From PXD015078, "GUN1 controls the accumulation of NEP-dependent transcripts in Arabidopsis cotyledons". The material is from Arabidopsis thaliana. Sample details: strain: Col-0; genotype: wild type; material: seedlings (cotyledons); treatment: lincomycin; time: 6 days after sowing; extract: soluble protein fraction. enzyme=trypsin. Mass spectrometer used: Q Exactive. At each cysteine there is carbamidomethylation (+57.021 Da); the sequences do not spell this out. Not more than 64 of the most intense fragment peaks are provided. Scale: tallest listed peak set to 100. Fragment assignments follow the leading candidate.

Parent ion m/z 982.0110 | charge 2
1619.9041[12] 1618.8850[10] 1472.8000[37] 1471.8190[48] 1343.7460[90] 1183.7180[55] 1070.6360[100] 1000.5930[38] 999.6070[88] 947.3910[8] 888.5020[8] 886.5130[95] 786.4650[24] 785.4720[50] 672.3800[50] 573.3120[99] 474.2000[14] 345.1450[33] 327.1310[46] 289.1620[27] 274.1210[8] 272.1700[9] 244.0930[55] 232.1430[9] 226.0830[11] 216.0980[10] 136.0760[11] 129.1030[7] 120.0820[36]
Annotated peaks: 1070.6360 -> y11, 573.3120 -> y6, 886.5130 -> y9, 1343.7460 -> y13, 999.6070 -> y10, 244.0930 -> b2, 1183.7180 -> y12, 785.4720 -> y8, 672.3800 -> y7, 1471.8190 -> y14, 327.1310 -> b3-H2O, 120.0820 -> Imm-F, 345.1450 -> b3, 289.1620 -> y3, 474.2000 -> b4-H2O, 226.0830 -> b2-H2O, 1618.8850 -> y15, 216.0980 -> a2, 232.1430 -> y2, 947.3910 -> b8-NH3, 274.1210 -> internal-CL
Sequence: NETFQCLALTLVGNIGGR
Estimated confidence: 99%
Other contenders: n/a
Precursor mass error: +4.2 ppm
Intensity explained: 87%
Order not fixed by the main ion series: N1-E2, G13-I15, G17-R18